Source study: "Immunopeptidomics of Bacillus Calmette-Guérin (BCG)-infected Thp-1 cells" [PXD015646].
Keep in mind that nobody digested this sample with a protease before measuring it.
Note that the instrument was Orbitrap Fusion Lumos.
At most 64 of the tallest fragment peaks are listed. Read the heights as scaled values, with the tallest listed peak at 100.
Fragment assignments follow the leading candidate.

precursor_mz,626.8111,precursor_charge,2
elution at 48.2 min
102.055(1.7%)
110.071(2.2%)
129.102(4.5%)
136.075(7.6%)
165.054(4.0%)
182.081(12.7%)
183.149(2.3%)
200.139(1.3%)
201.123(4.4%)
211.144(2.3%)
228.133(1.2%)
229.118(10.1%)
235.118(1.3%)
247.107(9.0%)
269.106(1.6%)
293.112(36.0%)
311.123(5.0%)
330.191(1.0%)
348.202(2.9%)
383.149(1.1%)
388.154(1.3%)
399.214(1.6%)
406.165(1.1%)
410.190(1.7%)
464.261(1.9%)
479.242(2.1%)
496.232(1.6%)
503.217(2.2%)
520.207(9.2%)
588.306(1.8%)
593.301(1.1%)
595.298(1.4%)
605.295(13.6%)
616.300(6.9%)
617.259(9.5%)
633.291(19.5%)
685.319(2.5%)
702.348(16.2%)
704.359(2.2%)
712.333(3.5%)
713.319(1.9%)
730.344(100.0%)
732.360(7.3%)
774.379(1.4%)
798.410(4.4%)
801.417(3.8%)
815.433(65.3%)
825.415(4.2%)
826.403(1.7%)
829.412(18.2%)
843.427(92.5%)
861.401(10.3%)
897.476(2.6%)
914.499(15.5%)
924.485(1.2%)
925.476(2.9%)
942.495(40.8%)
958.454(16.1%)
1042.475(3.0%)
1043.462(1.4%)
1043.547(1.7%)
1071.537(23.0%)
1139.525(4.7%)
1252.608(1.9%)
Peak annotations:
182.081	y1
311.123	y2
410.190	y3
774.379	y6
1042.475	y8
1139.525	y9
211.144	b2
348.202	b3
479.242	b4
616.300	b5
730.344	b6
843.427	b7
942.495	b8
1071.537	b9
293.112	y2-18
330.191	b3-18
712.333	b6-18
713.319	b6-17
825.415	b7-18
826.403	b7-17
924.485	b8-18
925.476	b8-17
183.149	a2
588.306	a5
702.348	a6
815.433	a7
914.499	a8
1043.547	a9
1252.608	precursor
200.139	NI-28 internal
201.123	VE-28 internal
228.133	NI internal
229.118	VE internal
235.118	PH internal
269.106	HM internal
383.149	MHN internal
406.165	HMH internal
464.261	HNIV internal
496.232	MHNI internal
503.217	PHMH internal
520.207	HMHN internal
617.259	PHMHN internal
102.055	immonium E
110.071	immonium H
136.075	immonium Y
Proposed peptide: LPHMHNIVEY
Estimated confidence: 99%
Modifications: none | Formula: C57H85N15O15S | Theoretical neutral mass: 1251.6070 Da | Mass error: +0.5 ppm | Share of listed intensity explained: 80% | Backbone bonds with an ion: 9 of 9 | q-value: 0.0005 | Source protein: Transportin-1 (TNPO1, Q92973) | Location: 259-268